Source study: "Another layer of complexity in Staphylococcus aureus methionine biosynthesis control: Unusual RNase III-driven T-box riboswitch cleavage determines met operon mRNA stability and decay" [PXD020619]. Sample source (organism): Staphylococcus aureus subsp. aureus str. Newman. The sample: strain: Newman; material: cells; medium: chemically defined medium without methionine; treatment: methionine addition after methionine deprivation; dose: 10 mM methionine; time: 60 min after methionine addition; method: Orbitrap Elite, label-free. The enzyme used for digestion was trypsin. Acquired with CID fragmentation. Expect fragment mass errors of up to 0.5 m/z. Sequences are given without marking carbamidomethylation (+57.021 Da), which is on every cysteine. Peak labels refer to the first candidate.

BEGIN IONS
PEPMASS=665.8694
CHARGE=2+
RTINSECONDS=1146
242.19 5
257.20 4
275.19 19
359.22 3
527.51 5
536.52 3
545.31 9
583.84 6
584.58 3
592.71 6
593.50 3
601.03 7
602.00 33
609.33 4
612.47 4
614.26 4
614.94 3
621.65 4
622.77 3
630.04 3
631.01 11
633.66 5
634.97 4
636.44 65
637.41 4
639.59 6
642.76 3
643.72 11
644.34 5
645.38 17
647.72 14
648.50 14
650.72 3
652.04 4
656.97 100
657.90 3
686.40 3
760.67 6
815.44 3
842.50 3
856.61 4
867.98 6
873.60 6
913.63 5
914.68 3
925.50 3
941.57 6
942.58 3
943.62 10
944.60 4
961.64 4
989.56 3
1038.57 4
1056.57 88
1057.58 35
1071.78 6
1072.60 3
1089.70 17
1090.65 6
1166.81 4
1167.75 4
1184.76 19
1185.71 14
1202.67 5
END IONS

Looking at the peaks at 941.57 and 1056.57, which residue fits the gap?
The difference is 115.00, which corresponds to aspartate (D), residue mass 115.03.

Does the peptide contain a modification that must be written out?
No modifications to list.

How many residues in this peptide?
Number of residues: 11.

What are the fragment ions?
275.19,y2
645.38,y5
873.60,y7
1089.70,y9
545.31,y9^2
242.19,b2
686.40,b6
842.50,b7
941.57,b8
1056.57,b9
1184.76,b10
257.20,y2-18
856.61,y7-17
1071.78,y9-18
1038.57,b9-18
1166.81,b10-18
1167.75,b10-17
913.63,a8
656.97,parent-18^2
942.58,b8+i
1057.58,b9+i
1090.65,y9+i
1185.71,b10+i

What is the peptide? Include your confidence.
LQSELDRVDKK 99%

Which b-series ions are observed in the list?
b2, b6, b7, b8, b9 and b10.